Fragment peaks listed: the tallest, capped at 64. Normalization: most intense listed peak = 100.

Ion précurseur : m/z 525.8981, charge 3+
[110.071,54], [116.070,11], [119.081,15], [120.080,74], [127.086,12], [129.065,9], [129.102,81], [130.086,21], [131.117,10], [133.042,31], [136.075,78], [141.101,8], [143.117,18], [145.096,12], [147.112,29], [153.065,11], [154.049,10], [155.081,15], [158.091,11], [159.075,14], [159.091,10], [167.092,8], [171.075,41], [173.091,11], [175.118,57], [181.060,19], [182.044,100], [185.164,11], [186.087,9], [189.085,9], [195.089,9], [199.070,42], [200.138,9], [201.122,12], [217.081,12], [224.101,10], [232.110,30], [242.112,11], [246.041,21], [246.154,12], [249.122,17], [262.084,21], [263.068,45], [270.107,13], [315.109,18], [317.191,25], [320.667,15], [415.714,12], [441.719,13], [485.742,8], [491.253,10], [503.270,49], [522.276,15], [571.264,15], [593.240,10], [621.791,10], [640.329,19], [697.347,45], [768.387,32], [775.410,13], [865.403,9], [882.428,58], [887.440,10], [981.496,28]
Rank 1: DM(ox)ATC(cam)VNAGHWAAR
Confidence: 99%
Modifications: oxidation on M2 and carbamidomethylation on C5 | Calculated mass: 1574.6718 Da | Backbone bonds with an ion: 12 of 13 | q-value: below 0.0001 | Measured neutral mass: 1574.672 Da | Stretches of unproven order: D1-M2
Interpreted peaks:
110.07: immonium H
133.04: immonium C(cam)
158.09: y1-NH3
159.09: immonium W
175.12: y1
199.07: b2-CH4SO
246.15: y2
263.07: b2
270.11: b3-CH4SO
317.19: y3
320.67: y5++
441.72: y8++
491.25: y9++
503.27: y4
571.26: y10++
621.79: y11++
640.33: y5
697.35: y6
768.39: y7
865.40: y8-NH3
882.43: y8
981.50: y9

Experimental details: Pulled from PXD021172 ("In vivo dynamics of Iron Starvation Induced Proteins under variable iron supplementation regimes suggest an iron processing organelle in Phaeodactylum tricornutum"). Species sampled: Phaeodactylum tricornutum. Conditions of this sample: material: cells. Protease: trypsin. The mass spectrometer was Q Exactive Plus.